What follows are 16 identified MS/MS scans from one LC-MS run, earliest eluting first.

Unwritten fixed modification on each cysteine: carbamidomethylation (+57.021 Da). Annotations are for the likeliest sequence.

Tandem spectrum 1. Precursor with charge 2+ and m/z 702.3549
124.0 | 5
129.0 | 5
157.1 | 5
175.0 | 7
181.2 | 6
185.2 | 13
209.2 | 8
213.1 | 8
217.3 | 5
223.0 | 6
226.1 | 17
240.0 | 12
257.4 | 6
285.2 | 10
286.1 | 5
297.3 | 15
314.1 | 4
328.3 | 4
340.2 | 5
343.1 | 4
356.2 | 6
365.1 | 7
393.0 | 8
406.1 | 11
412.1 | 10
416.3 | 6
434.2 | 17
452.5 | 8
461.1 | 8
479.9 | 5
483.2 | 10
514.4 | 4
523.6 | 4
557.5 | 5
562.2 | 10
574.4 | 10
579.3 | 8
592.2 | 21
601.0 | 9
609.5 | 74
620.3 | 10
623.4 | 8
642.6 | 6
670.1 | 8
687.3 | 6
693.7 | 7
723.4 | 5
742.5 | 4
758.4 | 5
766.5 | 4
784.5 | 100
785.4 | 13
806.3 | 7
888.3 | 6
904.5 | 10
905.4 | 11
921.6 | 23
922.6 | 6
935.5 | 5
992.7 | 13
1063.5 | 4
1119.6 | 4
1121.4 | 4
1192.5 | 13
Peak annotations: 416.3 (y4), 574.4 (y6), 687.3 (y7), 784.5 (y8), 393.0 (y8 2+), 921.6 (y9), 992.7 (y10), 609.5 (y12 2+), 412.1 (b4), 483.2 (b5), 620.3 (b6), 157.1 (y1-H2O), 766.5 (y8-H2O), 904.5 (y9-NH3), 785.4 (y8 iso1), 922.6 (y9 iso1)
Proposed peptide: ADPQAHPLGTPSGR [confident]
Modified residues: none; Elemental formula: C59H94N20O20; Calculated mass: 1402.6953 Da; Precursor mass error: -0.1 ppm; Share of listed intensity explained: 46%; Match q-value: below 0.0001; Precursor neutral mass: 1402.695 Da

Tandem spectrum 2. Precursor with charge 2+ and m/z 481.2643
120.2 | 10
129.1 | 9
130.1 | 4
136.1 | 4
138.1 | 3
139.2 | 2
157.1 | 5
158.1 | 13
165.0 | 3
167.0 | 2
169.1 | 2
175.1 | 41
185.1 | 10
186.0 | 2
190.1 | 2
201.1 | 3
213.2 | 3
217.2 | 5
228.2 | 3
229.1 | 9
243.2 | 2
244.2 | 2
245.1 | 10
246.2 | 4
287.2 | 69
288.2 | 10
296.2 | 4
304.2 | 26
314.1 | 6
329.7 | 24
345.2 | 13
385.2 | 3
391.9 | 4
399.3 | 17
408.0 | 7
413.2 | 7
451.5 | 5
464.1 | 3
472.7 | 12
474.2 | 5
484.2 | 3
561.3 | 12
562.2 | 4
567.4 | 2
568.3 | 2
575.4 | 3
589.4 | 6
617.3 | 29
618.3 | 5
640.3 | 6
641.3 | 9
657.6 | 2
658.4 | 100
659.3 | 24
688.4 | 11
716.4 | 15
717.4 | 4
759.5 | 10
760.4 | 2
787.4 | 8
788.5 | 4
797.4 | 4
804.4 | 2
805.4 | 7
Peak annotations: 175.1 (y1), 246.2 (y2), 345.2 (y3), 474.2 (y4), 561.3 (y5), 658.4 (y6), 329.7 (y6 2+), 304.2 (b2), 617.3 (b5), 716.4 (b6), 787.4 (b7), 157.1 (y1-H2O), 158.1 (y1-NH3), 228.2 (y2-H2O), 229.1 (y2-NH3), 640.3 (y6-H2O), 641.3 (y6-NH3), 797.4 (y7-NH3), 287.2 (b2-NH3), 688.4 (a6), 562.2 (y5 iso1), 618.3 (b5 iso1), 659.3 (y6 iso1), 717.4 (b6 iso1), 788.5 (b7 iso1)
Proposed peptide: FRPSEVAR [confident]
Modified residues: none; Elemental formula: C42H68N14O12; Calculated mass: 960.5141 Da; Precursor mass error: -0.1 ppm; Share of listed intensity explained: 69%; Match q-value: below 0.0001; Precursor neutral mass: 960.514 Da

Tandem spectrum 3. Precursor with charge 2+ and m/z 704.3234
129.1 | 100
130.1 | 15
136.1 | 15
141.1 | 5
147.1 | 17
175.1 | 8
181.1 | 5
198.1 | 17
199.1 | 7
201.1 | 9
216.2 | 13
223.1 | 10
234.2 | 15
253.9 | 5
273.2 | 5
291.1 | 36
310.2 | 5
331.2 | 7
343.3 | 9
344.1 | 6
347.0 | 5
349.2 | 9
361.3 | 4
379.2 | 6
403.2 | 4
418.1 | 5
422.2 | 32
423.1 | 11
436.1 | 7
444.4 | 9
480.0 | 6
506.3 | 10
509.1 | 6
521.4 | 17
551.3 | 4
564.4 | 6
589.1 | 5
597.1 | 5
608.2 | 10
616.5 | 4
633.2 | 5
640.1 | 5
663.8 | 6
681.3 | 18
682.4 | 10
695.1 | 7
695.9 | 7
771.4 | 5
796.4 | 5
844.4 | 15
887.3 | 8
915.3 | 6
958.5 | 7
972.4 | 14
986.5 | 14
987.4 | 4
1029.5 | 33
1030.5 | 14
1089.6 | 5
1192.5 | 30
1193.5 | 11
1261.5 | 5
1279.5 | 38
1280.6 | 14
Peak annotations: 147.1 (y1), 234.2 (y2), 291.1 (y3), 422.2 (y4), 521.4 (y5), 681.3 (y6), 844.4 (y7), 972.4 (y9), 1029.5 (y10), 1192.5 (y11), 1279.5 (y12), 216.2 (b2), 379.2 (b3), 436.1 (b4), 564.4 (b6), 887.3 (b8), 444.4 (b8 2+), 986.5 (b9), 129.1 (y1-H2O), 273.2 (y3-H2O), 506.3 (y10-H2O 2+), 198.1 (b2-H2O), 361.3 (b3-H2O), 418.1 (b4-H2O), 958.5 (a9), 1089.6 (a10), 136.1 (immonium Y), 423.1 (y4 iso1), 682.4 (y6 iso1), 987.4 (b9 iso1), 1030.5 (y10 iso1), 1193.5 (y11 iso1), 1280.6 (y12 iso1)
Proposed peptide: KSYGGAYCVMGSK [confident]
Modified residues: only the fixed ones; Elemental formula: C60H94N16O19S2; Calculated mass: 1406.6323 Da; Precursor mass error: -0.0 ppm; Share of listed intensity explained: 74%; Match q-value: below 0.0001; Precursor neutral mass: 1406.632 Da

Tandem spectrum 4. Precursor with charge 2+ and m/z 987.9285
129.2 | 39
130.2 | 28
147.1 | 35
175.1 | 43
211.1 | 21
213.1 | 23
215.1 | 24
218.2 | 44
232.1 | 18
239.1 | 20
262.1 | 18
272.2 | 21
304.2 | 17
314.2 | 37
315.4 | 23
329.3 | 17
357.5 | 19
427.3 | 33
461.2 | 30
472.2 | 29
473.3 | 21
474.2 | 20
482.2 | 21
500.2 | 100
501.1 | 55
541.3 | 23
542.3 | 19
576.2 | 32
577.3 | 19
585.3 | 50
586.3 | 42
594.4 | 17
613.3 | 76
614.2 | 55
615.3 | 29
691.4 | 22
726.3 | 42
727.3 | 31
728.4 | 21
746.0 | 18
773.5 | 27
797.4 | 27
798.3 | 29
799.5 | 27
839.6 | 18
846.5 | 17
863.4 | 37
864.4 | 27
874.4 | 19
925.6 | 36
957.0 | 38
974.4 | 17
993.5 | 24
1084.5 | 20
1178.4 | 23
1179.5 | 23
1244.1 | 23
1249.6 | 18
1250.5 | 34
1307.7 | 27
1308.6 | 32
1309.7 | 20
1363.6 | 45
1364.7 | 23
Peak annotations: 147.1 (y1), 218.2 (y2), 461.2 (y4), 576.2 (y5), 863.4 (y8), 1178.4 (y10), 1249.6 (y11), 262.1 (b2), 500.2 (b4), 613.3 (b5), 726.3 (b6), 797.4 (b7), 129.2 (y1-H2O), 974.4 (y9-H2O), 482.2 (b4-H2O), 472.2 (a4), 1084.5 (a9), 585.3 (a5 or b10 2+), 691.4 (y6 or b12-H2O 2+)
Proposed peptide: TCTHILAWEGDDDNEAK [confident]
Modified residues: only the fixed ones; Elemental formula: C82H123N23O32S; Calculated mass: 1973.8425 Da; Precursor mass error: -0.0 ppm; Share of listed intensity explained: 36%; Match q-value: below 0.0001; Precursor neutral mass: 1973.842 Da

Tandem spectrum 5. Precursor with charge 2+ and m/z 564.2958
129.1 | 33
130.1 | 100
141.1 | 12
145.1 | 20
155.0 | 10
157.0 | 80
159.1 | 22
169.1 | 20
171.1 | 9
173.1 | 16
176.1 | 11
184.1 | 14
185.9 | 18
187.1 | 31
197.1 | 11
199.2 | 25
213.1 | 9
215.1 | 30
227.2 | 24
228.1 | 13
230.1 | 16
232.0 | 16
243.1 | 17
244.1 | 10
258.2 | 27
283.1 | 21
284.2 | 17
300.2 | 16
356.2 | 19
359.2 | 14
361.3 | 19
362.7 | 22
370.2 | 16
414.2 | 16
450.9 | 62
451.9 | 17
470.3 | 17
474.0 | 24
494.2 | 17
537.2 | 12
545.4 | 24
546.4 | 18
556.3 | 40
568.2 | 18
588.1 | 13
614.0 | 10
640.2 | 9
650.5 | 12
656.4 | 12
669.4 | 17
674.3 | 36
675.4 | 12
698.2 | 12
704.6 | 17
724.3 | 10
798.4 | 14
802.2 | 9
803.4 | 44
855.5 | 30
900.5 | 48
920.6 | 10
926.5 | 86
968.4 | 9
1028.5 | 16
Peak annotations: 361.3 (y2), 545.4 (y4), 674.3 (y5), 803.4 (y6), 900.5 (y7), 450.9 (y7 2+), 1028.5 (y9), 157.0 (b2), 414.2 (y3-H2O), 656.4 (y5-H2O), 129.1 (a2), 159.1 (immonium W), 675.4 (y5 iso1)
Proposed peptide: VGAPEEIAWR [confident]
Modified residues: none; Elemental formula: C51H78N14O15; Calculated mass: 1126.5771 Da; Precursor mass error: -0.1 ppm; Share of listed intensity explained: 30%; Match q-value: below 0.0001; Precursor neutral mass: 1126.577 Da

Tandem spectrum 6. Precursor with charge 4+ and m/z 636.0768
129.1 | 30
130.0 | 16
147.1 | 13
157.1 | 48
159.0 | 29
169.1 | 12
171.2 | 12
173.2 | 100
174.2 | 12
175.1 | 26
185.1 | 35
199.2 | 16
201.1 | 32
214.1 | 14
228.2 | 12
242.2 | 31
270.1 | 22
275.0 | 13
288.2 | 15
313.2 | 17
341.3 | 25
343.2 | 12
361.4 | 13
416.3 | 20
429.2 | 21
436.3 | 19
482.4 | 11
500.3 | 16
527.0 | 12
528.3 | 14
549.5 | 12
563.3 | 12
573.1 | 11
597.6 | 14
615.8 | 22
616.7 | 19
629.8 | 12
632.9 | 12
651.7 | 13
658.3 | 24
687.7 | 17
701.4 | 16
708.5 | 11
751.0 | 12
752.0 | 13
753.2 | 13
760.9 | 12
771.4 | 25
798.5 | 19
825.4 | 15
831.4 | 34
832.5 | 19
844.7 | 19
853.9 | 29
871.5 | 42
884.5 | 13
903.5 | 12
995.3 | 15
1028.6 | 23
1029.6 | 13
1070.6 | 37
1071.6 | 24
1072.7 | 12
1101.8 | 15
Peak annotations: 147.1 (y1), 361.4 (y3), 1028.6 (y10), 632.9 (y12 2+), 995.3 (y18 2+), 185.1 (b2), 242.2 (b3), 341.3 (b4), 129.1 (y1-H2O), 343.2 (y3-H2O), 436.3 (b5-H2O), 157.1 (a2), 214.1 (a3), 1029.6 (y10 iso1)
Proposed peptide: LAGVLVTHHHPDHVGGSMMGFTLK [fairly confident]
Modified residues: none; Elemental formula: C113H177N33O30S2; Calculated mass: 2540.2781 Da; Precursor mass error: +0.0 ppm; Share of listed intensity explained: 24%; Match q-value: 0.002; Precursor neutral mass: 2540.278 Da

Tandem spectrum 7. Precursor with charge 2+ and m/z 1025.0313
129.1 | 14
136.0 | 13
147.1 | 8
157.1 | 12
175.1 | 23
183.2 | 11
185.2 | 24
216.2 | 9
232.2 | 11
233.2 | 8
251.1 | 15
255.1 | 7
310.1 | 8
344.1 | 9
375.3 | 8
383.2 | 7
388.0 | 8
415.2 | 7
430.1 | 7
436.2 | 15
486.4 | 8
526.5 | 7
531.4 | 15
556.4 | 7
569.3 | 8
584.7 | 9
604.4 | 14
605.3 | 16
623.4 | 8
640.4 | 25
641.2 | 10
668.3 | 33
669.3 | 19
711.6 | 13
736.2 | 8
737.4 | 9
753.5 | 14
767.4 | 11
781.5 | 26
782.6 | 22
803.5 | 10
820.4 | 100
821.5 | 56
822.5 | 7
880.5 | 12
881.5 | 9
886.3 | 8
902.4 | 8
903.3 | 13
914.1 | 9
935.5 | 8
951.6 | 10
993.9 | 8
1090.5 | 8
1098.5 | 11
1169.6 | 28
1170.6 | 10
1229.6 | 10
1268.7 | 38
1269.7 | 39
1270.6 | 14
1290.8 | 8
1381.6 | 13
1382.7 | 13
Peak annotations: 175.1 (y1), 820.4 (y7), 935.5 (y8), 1098.5 (y9), 1169.6 (y10), 1268.7 (y11), 1381.6 (y12), 185.2 (b2), 531.4 (b6), 668.3 (b7), 781.5 (b8), 880.5 (b9), 951.6 (b10), 1229.6 (b12), 803.5 (y7-NH3), 375.3 (a4), 640.4 (a7), 753.5 (a8), 157.1 (y1-H2O or a2), 136.0 (immonium Y), 669.3 (b7 iso1), 821.5 (y7 iso1), 1170.6 (y10 iso1), 1382.7 (y12 iso1)
Proposed peptide: LAAFGAHIVAYDPYVSQAR [confident]
Modified residues: none; Elemental formula: C95H141N25O26; Calculated mass: 2048.0480 Da; Precursor mass error: +0.0 ppm; Share of listed intensity explained: 55%; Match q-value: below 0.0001; Precursor neutral mass: 2048.048 Da

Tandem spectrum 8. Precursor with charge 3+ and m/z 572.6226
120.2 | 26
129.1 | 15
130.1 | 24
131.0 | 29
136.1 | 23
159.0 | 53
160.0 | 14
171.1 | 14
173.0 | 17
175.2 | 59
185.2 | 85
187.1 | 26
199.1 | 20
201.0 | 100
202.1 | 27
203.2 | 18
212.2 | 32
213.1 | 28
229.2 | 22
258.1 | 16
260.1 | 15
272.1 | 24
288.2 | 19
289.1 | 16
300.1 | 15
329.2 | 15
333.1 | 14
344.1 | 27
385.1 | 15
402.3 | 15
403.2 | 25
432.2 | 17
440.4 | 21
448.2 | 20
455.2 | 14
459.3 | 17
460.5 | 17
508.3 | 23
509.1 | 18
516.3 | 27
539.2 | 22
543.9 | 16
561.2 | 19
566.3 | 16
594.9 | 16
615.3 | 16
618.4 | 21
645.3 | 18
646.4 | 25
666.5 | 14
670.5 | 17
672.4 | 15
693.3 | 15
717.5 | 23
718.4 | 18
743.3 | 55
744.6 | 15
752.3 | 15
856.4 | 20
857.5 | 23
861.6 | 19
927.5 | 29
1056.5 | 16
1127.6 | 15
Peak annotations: 175.2 (y1), 402.3 (y3), 539.2 (y4), 743.3 (y6), 856.4 (y7), 927.5 (y8), 1056.5 (y9), 1127.6 (y10), 159.0 (b2), 272.1 (y2-NH3), 385.1 (y3-NH3), 131.0 (a2), 561.2 (a6)
Proposed peptide: ASAEVMAEAIGFHLNR [confident]
Modified residues: none; Elemental formula: C74H118N22O23S; Calculated mass: 1714.8461 Da; Precursor mass error: -0.1 ppm; Share of listed intensity explained: 25%; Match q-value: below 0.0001; Precursor neutral mass: 1714.846 Da

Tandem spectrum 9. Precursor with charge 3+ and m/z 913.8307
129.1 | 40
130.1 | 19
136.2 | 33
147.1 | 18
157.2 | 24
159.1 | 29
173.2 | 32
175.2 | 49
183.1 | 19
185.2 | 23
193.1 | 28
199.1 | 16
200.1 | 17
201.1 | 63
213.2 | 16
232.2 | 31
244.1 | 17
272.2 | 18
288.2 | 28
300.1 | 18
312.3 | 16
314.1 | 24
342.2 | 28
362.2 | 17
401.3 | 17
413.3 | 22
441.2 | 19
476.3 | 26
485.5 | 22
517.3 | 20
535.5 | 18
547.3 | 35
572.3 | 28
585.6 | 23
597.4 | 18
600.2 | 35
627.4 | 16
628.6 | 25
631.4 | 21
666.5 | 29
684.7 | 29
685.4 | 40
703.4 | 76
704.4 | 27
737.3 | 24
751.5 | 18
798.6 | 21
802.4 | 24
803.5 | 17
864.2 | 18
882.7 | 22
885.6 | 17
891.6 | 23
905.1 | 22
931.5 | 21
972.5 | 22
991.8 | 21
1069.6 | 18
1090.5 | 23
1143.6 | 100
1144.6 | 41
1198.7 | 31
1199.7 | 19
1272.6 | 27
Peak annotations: 147.1 (y1), 362.2 (y4), 476.3 (y5), 547.3 (y6), 703.4 (y8), 802.4 (y9), 931.5 (y10), 1143.6 (y12), 572.3 (y12 2+), 1272.6 (y13), 685.4 (b6), 885.6 (b8), 1069.6 (b10), 535.5 (b10 2+), 1198.7 (b11), 600.2 (b11 2+), 905.1 (b17 2+), 129.1 (y1-H2O or b2 2+), 704.4 (y8 iso1), 1144.6 (y12 iso1), 1199.7 (b11 iso1)
Proposed peptide: KKEVTVLSLAEIGVEPDEVGVANAGSK [confident]
Modified residues: none; Elemental formula: C119H203N31O42; Calculated mass: 2738.4702 Da; Precursor mass error: +0.0 ppm; Share of listed intensity explained: 40%; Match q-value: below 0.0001; Precursor neutral mass: 2738.470 Da

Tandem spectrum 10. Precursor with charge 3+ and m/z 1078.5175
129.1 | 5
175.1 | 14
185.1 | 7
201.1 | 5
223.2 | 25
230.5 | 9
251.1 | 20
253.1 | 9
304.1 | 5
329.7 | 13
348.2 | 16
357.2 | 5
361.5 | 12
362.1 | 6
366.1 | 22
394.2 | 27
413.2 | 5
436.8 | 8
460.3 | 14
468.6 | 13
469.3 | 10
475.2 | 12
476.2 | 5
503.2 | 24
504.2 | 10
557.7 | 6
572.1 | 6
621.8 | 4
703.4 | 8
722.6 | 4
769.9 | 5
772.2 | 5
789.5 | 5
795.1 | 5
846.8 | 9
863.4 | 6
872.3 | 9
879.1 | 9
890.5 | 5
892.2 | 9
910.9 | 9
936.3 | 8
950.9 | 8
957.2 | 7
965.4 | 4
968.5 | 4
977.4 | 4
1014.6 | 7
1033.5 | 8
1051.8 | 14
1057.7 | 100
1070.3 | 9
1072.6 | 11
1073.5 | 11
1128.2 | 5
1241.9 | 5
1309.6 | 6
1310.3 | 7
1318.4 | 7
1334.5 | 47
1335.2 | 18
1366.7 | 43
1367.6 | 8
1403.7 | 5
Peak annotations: 175.1 (y1), 304.1 (y2), 460.3 (y3), 936.3 (y7), 468.6 (y7 2+), 846.8 (y14 2+), 910.9 (y15 2+), 968.5 (y16 2+), 879.1 (y23 3+), 251.1 (b2), 366.1 (b3), 503.2 (b4), 1014.6 (b9), 872.3 (b16 2+), 348.2 (b3-H2O), 223.2 (a2), 475.2 (a4), 1072.6 (parent-H2O 3+), 504.2 (b4 iso1)
Proposed peptide: HIDHPSEVVQVGDEVTVEVLDVDM[Oxidation]DRER [confident]
Modified residues: oxidation on M24; Elemental formula: C135H217N39O51S; Calculated mass: 3232.5306 Da; Precursor mass error: +0.0 ppm; Share of listed intensity explained: 32%; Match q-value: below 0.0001; Precursor neutral mass: 3232.531 Da

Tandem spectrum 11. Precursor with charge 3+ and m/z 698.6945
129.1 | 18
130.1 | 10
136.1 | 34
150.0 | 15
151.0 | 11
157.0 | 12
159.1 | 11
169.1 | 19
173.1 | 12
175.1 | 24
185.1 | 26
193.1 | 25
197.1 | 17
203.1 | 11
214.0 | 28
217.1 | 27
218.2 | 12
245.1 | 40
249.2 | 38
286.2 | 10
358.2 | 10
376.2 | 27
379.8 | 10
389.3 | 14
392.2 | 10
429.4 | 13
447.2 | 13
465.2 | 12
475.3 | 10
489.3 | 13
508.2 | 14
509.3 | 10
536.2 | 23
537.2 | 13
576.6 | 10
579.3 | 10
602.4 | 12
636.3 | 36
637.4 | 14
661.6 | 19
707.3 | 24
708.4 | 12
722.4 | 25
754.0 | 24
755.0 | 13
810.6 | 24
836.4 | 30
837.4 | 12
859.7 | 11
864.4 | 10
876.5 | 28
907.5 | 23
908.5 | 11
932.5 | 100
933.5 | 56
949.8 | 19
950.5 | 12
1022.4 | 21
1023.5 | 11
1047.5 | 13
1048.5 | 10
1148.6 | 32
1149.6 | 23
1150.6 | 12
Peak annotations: 175.1 (y1), 508.2 (y4), 579.3 (y5), 636.3 (y6), 707.3 (y7), 836.4 (y8), 907.5 (y9), 1022.4 (y10), 754.0 (y15 2+), 810.6 (y16 2+), 949.8 (y18 2+), 197.1 (b2), 475.3 (b4), 157.0 (y1-H2O), 392.2 (y3-NH3), 169.1 (a2), 447.2 (a4), 637.4 (y6 iso1), 708.4 (y7 iso1), 837.4 (y8 iso1), 908.5 (y9 iso1), 1023.5 (y10 iso1)
Proposed peptide: VPFMLLAGDKDAEAGAVSFR [confident]
Modified residues: none; Elemental formula: C94H148N24O28S; Calculated mass: 2093.0616 Da; Precursor mass error: +0.1 ppm; Share of listed intensity explained: 31%; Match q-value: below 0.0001; Precursor neutral mass: 2093.062 Da

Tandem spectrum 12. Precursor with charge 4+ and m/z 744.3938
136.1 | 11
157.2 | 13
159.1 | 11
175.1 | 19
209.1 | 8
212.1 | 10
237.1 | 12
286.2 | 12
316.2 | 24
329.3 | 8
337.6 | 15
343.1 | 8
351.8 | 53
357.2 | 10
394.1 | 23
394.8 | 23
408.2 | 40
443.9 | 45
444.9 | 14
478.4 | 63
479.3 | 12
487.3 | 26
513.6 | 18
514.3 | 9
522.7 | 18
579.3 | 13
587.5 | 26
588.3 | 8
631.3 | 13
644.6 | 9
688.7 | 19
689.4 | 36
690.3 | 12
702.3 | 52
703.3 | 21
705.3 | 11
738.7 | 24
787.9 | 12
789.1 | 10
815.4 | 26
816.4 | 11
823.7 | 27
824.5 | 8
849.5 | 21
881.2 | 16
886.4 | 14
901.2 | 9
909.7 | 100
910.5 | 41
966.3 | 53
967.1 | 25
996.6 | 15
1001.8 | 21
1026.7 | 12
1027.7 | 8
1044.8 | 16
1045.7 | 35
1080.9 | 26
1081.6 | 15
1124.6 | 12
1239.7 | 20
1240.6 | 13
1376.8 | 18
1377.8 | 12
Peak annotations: 175.1 (y1), 587.5 (y5), 849.5 (y7), 996.6 (y8), 1124.6 (y9), 1239.7 (y10), 1376.8 (y11), 738.7 (y12 2+), 823.7 (y14 2+), 881.2 (y15 2+), 909.7 (y16 2+), 966.3 (y17 2+), 644.6 (y17 3+), 1001.8 (y18 2+), 1080.9 (y20 2+), 237.1 (b2), 631.3 (b6), 316.2 (b6 2+), 815.4 (b8), 408.2 (b8 2+), 886.4 (b9), 487.3 (b10 2+), 522.7 (b11 2+), 209.1 (a2), 351.8 (b7 2+ or y6 2+), 443.9 (b9 2+ or b14 3+), 579.3 (b12 2+ or b18 3+), 702.3 (b7 or y6), 588.3 (y5 iso1), 816.4 (b8 iso1), 1240.6 (y10 iso1), 1377.8 (y11 iso1)
Proposed peptide: VHAHADAIASALGDAVVHDKFFDTVLVR [confident]
Modified residues: none; Elemental formula: C134H208N38O39; Calculated mass: 2973.5461 Da; Precursor mass error: +0.0 ppm; Share of listed intensity explained: 59%; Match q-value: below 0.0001; Precursor neutral mass: 2973.546 Da

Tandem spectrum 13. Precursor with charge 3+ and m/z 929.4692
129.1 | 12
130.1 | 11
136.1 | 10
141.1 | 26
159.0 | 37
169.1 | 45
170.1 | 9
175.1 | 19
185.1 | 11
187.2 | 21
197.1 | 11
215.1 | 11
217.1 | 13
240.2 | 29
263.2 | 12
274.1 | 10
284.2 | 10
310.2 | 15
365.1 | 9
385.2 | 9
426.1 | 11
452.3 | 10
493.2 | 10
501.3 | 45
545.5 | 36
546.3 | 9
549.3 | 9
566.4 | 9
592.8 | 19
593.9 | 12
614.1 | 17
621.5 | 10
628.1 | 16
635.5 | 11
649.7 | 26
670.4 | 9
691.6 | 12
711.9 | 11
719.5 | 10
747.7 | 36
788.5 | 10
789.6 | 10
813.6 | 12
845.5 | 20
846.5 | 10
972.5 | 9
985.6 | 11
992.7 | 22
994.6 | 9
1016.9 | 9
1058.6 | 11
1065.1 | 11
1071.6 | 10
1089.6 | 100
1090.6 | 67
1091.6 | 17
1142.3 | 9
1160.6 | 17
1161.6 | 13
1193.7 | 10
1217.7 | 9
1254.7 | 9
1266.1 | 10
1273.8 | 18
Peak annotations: 175.1 (y1), 274.1 (y2), 719.5 (y6), 1089.6 (y10), 1217.7 (y11), 972.5 (y18 2+), 1065.1 (y20 2+), 1193.7 (y23 2+), 215.1 (b2), 1071.6 (y10-H2O), 197.1 (b2-H2O), 187.2 (a2), 545.5 (y10 2+ or b5), 159.0 (immonium W), 1090.6 (y10 iso1)
Proposed peptide: TLWSGLDAASLEGHMQAEGLGQLFVR [fairly confident]
Modified residues: none; Elemental formula: C123H192N34O38S; Calculated mass: 2785.3857 Da; Precursor mass error: +0.0 ppm; Share of listed intensity explained: 34%; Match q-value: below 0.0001; Precursor neutral mass: 2785.386 Da

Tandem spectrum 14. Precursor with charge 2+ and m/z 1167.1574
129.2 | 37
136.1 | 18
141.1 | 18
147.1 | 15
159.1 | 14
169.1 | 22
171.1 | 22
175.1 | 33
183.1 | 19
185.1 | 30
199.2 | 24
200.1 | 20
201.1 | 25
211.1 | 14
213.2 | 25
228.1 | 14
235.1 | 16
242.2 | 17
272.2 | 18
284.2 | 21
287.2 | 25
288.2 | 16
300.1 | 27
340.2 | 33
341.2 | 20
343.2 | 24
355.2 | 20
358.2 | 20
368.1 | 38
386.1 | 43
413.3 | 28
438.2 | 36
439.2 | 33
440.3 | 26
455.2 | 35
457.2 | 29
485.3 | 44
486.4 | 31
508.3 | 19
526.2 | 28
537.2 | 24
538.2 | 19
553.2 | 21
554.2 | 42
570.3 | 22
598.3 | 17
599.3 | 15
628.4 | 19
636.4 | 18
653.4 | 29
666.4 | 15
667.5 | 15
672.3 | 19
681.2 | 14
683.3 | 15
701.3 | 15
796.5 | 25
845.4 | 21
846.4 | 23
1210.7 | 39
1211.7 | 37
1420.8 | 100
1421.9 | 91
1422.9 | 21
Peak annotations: 175.1 (y1), 486.4 (y4), 672.3 (y6), 1210.7 (y11), 1420.8 (y13), 287.2 (b4), 386.1 (b5), 485.3 (b6), 598.3 (b7), 368.1 (b5-H2O), 796.5 (b9-H2O), 358.2 (a5), 457.2 (a6), 570.3 (a7), 1211.7 (y11 iso1), 1421.9 (y13 iso1)
Proposed peptide: GGGDVVIESVPLPVLQTGEVLVR [fairly confident]
Modified residues: none; Elemental formula: C104H177N27O33; Calculated mass: 2332.3002 Da; Precursor mass error: +0.0 ppm; Share of listed intensity explained: 37%; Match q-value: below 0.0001; Precursor neutral mass: 2332.300 Da

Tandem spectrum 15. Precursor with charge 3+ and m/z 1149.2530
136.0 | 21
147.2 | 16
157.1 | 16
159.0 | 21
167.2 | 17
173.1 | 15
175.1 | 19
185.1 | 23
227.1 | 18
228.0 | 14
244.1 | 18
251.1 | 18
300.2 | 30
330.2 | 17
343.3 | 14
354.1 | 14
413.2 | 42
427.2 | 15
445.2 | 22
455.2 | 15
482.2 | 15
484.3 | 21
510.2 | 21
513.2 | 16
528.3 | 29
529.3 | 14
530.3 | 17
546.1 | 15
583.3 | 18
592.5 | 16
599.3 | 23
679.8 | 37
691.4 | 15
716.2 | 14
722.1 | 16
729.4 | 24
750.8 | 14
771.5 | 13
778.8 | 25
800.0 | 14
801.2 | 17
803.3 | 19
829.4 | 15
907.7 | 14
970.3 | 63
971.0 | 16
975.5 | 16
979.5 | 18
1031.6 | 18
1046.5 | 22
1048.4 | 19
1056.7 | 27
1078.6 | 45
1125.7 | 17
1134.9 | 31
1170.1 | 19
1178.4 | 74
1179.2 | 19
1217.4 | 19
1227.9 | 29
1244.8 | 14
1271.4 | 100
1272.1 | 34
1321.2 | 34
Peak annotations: 175.1 (y1), 716.2 (y6), 803.3 (y7), 800.0 (y14 2+), 970.3 (y18 2+), 1134.9 (y21 2+), 1178.4 (y22 2+), 1227.9 (y23 2+), 1271.4 (y24 2+), 1056.7 (y30 3+), 691.4 (b6), 157.1 (y1-H2O), 445.2 (b4-H2O), 251.1 (a2), 136.0 (immonium Y)
Proposed peptide: DYPSIDDVSVSLTDGVLAVTLNRPDSLNSLNR [fairly confident]
Modified residues: none; Elemental formula: C147H241N41O54; Calculated mass: 3444.7373 Da; Precursor mass error: -0.0 ppm; Share of listed intensity explained: 33%; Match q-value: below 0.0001; Precursor neutral mass: 3444.737 Da

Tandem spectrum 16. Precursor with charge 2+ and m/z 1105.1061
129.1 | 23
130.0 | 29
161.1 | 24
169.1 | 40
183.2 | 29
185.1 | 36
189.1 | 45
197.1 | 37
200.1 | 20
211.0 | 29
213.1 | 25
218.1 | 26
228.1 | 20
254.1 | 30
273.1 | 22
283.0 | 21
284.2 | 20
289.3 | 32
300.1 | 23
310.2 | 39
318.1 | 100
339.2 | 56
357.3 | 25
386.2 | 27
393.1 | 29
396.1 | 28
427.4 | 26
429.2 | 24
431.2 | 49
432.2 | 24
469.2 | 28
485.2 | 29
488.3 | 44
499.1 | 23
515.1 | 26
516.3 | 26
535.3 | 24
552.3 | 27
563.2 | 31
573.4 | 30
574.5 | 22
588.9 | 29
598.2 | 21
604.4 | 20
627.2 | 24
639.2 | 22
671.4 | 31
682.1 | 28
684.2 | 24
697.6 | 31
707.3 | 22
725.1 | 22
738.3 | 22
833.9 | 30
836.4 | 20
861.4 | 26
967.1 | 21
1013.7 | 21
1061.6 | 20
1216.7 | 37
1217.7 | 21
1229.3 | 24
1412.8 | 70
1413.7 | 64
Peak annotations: 289.3 (y3), 836.4 (y8), 552.3 (y11 2+), 1216.7 (y12), 1412.8 (y14), 833.9 (y17 2+), 189.1 (b2), 318.1 (b3), 431.2 (b4), 300.1 (b3-H2O), 161.1 (a2), 573.4 (a6), 1217.7 (y12 iso1), 1413.7 (y14 iso1)
Proposed peptide: GMELLGPVPVLPGLGTLFEGGR [fairly confident]
Modified residues: none; Elemental formula: C101H165N25O28S; Calculated mass: 2208.1977 Da; Precursor mass error: -0.0 ppm; Share of listed intensity explained: 30%; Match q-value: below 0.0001; Precursor neutral mass: 2208.198 Da

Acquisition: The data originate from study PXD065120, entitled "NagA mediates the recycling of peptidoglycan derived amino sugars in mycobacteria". Sample from Mycolicibacterium smegmatis. The sample: material: whole cells; medium: Middlebrook 7H9; time: mid-exponential phase (OD600 0.8); genotype: nagA deletion mutant. Digested with trypsin. The peptides were measured on Orbitrap Fusion. The fragment scans are low resolution (about ±0.5 m/z).